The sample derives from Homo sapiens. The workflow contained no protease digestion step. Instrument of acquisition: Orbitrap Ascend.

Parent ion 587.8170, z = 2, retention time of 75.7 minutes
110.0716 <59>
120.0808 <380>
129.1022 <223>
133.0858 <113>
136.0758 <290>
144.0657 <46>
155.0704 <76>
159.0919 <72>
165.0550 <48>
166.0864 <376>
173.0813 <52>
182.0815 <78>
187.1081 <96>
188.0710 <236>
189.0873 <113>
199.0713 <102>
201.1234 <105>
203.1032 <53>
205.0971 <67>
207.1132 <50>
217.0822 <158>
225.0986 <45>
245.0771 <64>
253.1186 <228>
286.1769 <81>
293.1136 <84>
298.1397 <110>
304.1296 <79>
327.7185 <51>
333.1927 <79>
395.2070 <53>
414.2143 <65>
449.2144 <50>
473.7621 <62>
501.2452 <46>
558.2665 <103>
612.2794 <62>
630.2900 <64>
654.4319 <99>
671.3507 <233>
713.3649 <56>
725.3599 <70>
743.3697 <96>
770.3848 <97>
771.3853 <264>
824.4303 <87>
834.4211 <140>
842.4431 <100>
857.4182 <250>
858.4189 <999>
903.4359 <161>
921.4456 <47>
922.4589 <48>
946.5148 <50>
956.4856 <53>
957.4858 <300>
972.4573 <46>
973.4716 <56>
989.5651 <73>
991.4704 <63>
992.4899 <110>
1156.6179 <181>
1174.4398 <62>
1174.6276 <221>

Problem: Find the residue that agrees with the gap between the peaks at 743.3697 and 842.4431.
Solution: The two peaks differ by 99.0734; this matches valine (V), residue mass 99.0684.

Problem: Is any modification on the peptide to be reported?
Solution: Nope.

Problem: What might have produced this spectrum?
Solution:
1) EVTHYLVKW - 0.99

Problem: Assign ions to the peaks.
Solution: 205.0971 [y1] | 333.1927 [y2] | 946.5148 [y7] | 473.7621 [y7^2] | 630.2900 [b5] | 743.3697 [b6] | 842.4431 [b7] | 449.2144 [b4-H2O] | 612.2794 [b5-H2O] | 725.3599 [b6-H2O] | 824.4303 [b7-H2O] | 201.1234 [a2] | 1174.6276 [precursor] | 110.0716 [immonium H] | 136.0758 [immonium Y] | 159.0919 [immonium W]

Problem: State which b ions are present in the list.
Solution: b5, b6 and b7.

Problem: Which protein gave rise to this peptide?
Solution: Chromodomain-helicase-DNA-binding protein 6 (CHD6, Q8TD26), residues 394 to 402.

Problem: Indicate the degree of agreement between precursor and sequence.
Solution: Calculation gives m/z 587.8164, hence an error of +1.0 ppm.

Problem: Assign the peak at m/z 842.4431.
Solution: m/z 842.4431 corresponds to b7, i.e. the first 7 residues (EVTHYLV), charge 1+.